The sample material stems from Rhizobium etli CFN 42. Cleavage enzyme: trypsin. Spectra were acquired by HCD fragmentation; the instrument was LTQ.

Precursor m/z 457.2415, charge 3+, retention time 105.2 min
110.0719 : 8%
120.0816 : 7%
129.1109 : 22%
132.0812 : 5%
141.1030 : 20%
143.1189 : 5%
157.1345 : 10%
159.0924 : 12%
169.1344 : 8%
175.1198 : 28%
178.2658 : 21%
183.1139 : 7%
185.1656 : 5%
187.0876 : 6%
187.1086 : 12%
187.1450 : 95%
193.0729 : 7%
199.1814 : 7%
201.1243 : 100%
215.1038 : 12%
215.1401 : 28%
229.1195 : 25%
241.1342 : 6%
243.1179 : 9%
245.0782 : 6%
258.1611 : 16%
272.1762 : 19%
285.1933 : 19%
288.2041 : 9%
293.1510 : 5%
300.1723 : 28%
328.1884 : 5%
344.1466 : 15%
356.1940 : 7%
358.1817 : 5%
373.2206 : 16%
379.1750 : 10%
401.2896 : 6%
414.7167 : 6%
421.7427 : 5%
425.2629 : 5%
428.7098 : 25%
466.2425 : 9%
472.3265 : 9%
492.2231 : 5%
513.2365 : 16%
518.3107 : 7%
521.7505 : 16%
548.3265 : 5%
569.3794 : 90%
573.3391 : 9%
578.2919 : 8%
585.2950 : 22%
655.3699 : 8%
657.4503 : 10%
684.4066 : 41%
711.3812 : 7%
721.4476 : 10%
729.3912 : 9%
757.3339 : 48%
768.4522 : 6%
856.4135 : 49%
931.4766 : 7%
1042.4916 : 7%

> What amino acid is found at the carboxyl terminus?
Residue: arginine (R).

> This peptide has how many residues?
The peptide has 11 residues.

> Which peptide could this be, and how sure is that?
* TLLWVGDHC(+57.02)LR, firm, 99%

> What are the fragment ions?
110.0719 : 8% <imm(H)>
120.0816 : 7% <unassigned>
129.1109 : 22% <unassigned>
132.0812 : 5% <unassigned>
141.1030 : 20% <unassigned>
143.1189 : 5% <unassigned>
157.1345 : 10% <unassigned>
159.0924 : 12% <imm(W)>
169.1344 : 8% <unassigned>
175.1198 : 28% <y1>
178.2658 : 21% <unassigned>
183.1139 : 7% <unassigned>
185.1656 : 5% <unassigned>
187.0876 : 6% <unassigned>
187.1086 : 12% <unassigned>
187.1450 : 95% <a2>
193.0729 : 7% <unassigned>
199.1814 : 7% <unassigned>
201.1243 : 100% <unassigned>
215.1038 : 12% <unassigned>
215.1401 : 28% <b2>
229.1195 : 25% <unassigned>
241.1342 : 6% <unassigned>
243.1179 : 9% <unassigned>
245.0782 : 6% <unassigned>
258.1611 : 16% <unassigned>
272.1762 : 19% <unassigned>
285.1933 : 19% <unassigned>
288.2041 : 9% <y2>
293.1510 : 5% <y4^2+>
300.1723 : 28% <unassigned>
328.1884 : 5% <unassigned>
344.1466 : 15% <unassigned>
356.1940 : 7% <unassigned>
358.1817 : 5% <unassigned>
373.2206 : 16% <unassigned>
379.1750 : 10% <y6^2+>
401.2896 : 6% <unassigned>
414.7167 : 6% <unassigned>
421.7427 : 5% <unassigned>
425.2629 : 5% <unassigned>
428.7098 : 25% <y7^2+>
466.2425 : 9% <unassigned>
472.3265 : 9% <unassigned>
492.2231 : 5% <unassigned>
513.2365 : 16% <y8-17^2+>
518.3107 : 7% <unassigned>
521.7505 : 16% <y8^2+>
548.3265 : 5% <unassigned>
569.3794 : 90% <unassigned>
573.3391 : 9% <unassigned>
578.2919 : 8% <y9^2+>
585.2950 : 22% <y4>
655.3699 : 8% <unassigned>
657.4503 : 10% <unassigned>
684.4066 : 41% <unassigned>
711.3812 : 7% <unassigned>
721.4476 : 10% <unassigned>
729.3912 : 9% <unassigned>
757.3339 : 48% <unassigned>
768.4522 : 6% <unassigned>
856.4135 : 49% <y7>
931.4766 : 7% <unassigned>
1042.4916 : 7% <y8>